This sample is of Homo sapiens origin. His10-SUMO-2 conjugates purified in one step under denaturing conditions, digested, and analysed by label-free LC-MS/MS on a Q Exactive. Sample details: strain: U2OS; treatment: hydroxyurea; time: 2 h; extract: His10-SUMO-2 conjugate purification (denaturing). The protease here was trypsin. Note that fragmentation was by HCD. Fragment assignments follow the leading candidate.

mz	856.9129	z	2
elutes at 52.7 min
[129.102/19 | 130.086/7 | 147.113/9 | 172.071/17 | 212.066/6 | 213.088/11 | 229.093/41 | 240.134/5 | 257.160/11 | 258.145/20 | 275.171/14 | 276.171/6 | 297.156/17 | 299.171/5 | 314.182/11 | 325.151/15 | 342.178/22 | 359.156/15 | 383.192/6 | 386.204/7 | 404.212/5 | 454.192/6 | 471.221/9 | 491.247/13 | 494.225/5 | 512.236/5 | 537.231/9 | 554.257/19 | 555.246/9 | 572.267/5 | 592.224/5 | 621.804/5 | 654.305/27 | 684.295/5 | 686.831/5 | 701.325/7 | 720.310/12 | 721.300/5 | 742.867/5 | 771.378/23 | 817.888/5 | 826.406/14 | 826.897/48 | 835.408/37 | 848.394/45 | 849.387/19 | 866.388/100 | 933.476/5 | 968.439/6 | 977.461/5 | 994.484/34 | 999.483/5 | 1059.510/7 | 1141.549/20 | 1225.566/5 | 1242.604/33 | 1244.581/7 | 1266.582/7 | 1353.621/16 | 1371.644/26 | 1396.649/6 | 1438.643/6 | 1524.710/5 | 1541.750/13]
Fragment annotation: {"129.102": "y1-H2O", "130.086": "y1-NH3", "147.113": "y1", "172.071": "b1", "212.066": "b2-NH3", "213.088": "internal PD", "229.093": "b2", "257.160": "y2-H2O", "258.145": "y2-NH3", "275.171": "y2", "276.171": "internal FK", "314.182": "a3", "325.151": "b3-NH3", "342.178": "b3", "386.204": "y3-H2O", "404.212": "y3", "454.192": "b4-NH3", "471.221": "b4", "491.247": "y4", "554.257": "b5-H2O", "555.246": "b5-NH3", "572.267": "b5", "592.224": "internal PDYSE", "621.804": "y10 2+", "654.305": "y5", "701.325": "b6-H2O", "742.867": "y12 2+", "771.378": "y13 2+", "848.394": "precursor-NH3 2+", "866.388": "y7", "977.461": "y8-NH3", "994.484": "y8", "1059.510": "b9", "1141.549": "y9", "1225.566": "y10-NH3", "1242.604": "y10", "1353.621": "y11-H2O", "1371.644": "y11", "1438.643": "b12", "1524.710": "y13-NH3", "1541.750": "y13"}
Peptide matches: {"(+43.01)-QGLETFKPDYSEQK": "99%"}
PTMs: carbamylation on the N-terminus
Elemental formula: C75H113N19O27
Calculated mass: 1711.8053 Da
Organism: Homo sapiens
Observed mass: 1711.811 Da